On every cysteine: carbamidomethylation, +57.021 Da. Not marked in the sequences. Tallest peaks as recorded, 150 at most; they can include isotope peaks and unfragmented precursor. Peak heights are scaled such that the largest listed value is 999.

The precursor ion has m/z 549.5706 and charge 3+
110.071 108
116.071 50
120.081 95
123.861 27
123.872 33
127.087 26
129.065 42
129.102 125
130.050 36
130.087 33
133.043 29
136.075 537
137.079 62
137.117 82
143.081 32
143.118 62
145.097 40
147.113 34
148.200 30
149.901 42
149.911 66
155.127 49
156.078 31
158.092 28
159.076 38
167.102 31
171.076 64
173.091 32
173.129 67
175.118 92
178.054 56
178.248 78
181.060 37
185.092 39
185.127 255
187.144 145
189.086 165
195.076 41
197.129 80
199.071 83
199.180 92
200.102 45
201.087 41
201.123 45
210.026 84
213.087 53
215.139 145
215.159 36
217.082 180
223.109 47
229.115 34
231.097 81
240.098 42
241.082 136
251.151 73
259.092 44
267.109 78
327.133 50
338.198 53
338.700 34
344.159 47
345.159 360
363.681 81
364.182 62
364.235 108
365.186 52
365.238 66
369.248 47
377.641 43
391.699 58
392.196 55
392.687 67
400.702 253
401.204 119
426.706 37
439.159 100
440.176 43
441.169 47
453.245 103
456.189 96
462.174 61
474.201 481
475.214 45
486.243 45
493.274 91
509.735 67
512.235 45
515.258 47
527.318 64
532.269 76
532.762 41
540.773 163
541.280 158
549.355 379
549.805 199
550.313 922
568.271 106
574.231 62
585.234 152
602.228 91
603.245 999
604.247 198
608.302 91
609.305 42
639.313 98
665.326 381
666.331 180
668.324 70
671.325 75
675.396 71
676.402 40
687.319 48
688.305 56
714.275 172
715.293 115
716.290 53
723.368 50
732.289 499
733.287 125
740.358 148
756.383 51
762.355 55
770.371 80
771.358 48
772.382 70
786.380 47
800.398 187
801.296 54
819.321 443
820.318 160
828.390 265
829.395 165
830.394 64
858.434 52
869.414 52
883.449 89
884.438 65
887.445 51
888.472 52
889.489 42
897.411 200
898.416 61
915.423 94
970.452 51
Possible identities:
1. IIHEDGYSEEECR(+10.01) (confidence 0.99)
Mods: a heavy SILAC label on R13
Theoretical neutral mass: 1645.6918 Da
Matched intensity: 49%
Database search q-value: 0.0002
Protein: Guanine nucleotide-binding protein G(i) subunit alpha-2 (GNAI2, P04899)
Residues: 55-67
Species: Homo sapiens
Order not shown by the fragments: I1-H3
Fragment annotation:
immonium H 110.071
immonium C(cam) 133.043
immonium Y 136.075
immonium Y M+1 137.079
y1 185.127
SE-CO internal 189.086
SE-H2O internal 199.071
a2 199.180
SE internal 217.082
EE-CO internal 231.097
EE-H2O internal 241.082
IH internal 251.151
EE internal 259.092
HE internal 267.109
y2 345.159
b3 364.235
HEDG internal 439.159
y3-H2O 456.189
y3 474.201
b4 493.274
y4-H2O 585.234
y4 603.245
y4 M+1 604.247
b5 608.302
b5 M+1 609.305
b6 665.326
b6 M+1 666.331
y5-H2O 714.275
y5 732.289
y5 M+1 733.287
a7 800.398
y6 819.321
y6 M+1 820.318
b7 828.390
b7 M+1 829.395
b7 M+2 830.394
b8-H2O 897.411
b8-H2O M+1 898.416
b8 915.423

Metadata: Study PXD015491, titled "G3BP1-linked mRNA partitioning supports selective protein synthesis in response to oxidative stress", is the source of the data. Organism: Homo sapiens. The sample: strain: PC-3; material: cells; extract: streptavidin pull-down of APEX-biotinylated proteins; silac mix: light empty-vector APEX control and heavy APEX-G3BP1. Digestion: trypsin. The mass spectrometer used was Orbitrap Fusion Lumos, with HCD as the fragmentation method.